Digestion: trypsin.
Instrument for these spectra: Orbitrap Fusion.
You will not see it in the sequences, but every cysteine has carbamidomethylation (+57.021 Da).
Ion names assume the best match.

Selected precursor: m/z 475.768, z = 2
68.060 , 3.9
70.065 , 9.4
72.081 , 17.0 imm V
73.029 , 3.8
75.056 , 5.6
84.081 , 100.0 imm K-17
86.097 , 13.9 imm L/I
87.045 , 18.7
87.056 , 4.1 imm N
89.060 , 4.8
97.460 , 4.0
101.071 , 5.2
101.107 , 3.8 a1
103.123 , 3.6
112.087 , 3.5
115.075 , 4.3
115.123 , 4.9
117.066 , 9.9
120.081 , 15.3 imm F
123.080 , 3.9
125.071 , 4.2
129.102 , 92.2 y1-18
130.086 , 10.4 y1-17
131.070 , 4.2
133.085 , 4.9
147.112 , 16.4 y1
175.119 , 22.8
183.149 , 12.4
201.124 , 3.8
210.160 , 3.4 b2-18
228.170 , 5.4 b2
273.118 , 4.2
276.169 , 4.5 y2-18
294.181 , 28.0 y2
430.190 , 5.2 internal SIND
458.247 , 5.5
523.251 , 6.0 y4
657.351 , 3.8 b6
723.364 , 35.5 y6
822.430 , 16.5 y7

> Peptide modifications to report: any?
Modifications to report: none.

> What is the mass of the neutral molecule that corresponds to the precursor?
949.521 Da [(m/z − 1.00728) × 2].

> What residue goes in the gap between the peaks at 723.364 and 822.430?
The spacing comes out at 99.066. That corresponds to valine (V), residue mass 99.068.

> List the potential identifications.
KVSINDFK, 99%

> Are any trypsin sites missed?
1; cleavage was missed after K1.

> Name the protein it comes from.
Thioredoxin domain-containing protein (CHLRE_17g715500v5, A8JDA2), residues 60 to 67.